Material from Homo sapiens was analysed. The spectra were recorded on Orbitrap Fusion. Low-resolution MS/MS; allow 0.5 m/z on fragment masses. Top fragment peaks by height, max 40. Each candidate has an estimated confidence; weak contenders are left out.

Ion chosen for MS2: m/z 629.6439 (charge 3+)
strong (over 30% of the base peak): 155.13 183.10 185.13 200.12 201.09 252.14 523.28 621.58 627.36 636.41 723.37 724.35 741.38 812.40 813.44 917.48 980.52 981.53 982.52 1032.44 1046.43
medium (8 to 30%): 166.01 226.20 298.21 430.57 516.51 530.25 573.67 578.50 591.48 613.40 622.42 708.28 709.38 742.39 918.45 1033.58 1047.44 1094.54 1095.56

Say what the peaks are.
b2-NH3	183.10
y1	185.13
b2	200.12
y2	298.21
y4	530.25
b11++	573.67
y5	627.36
y6	741.38
y7	812.40
y9	980.52
y9 isotope	981.53
y10	1094.54

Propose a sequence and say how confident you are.
1) AQAEQQHNPAANPTMIR(+10) (confidence 0.99)

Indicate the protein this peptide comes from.
CCR4-NOT transcription complex subunit 1 (CNOT1, A5YKK6), residues 1913 to 1929.

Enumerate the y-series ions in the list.
y1, y2, y4, y5, y6, y7, y9 and y10.

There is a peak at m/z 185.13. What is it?
m/z: 185.13 | Ion: y1 | Description: the last residue (R), charge 1+

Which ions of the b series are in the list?
b2 and b11.